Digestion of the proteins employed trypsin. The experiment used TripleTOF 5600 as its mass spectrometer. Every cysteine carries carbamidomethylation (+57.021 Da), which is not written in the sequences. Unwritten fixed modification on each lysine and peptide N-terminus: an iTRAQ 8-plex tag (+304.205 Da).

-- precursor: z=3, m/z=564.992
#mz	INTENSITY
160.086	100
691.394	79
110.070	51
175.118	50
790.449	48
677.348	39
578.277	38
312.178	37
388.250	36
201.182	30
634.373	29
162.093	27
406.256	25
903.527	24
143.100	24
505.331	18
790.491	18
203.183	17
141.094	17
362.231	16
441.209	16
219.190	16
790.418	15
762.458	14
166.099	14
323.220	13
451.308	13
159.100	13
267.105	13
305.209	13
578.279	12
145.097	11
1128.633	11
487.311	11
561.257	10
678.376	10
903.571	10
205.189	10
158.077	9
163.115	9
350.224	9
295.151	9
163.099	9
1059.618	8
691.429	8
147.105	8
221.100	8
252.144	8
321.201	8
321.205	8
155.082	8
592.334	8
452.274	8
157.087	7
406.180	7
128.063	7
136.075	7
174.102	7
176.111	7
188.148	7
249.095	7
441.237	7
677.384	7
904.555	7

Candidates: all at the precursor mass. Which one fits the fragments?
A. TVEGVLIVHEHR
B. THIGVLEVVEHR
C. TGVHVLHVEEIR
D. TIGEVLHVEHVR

TVEGVLIVHEHR (A).

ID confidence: 99%
Interpreted peaks: immonium H = 110.070, y1+ = 175.118, y2-NH3+ = 295.151, y2+ = 312.178, b1+ = 406.256, b2-H2O+ = 487.311, b2+ = 505.331, y4-NH3+ = 561.257, y4+ = 578.279, b3+ = 634.373, y5+ = 677.348, b4+ = 691.394, y6+ = 790.418, b5+ = 790.449, y7+ = 903.527, y9+ = 1059.618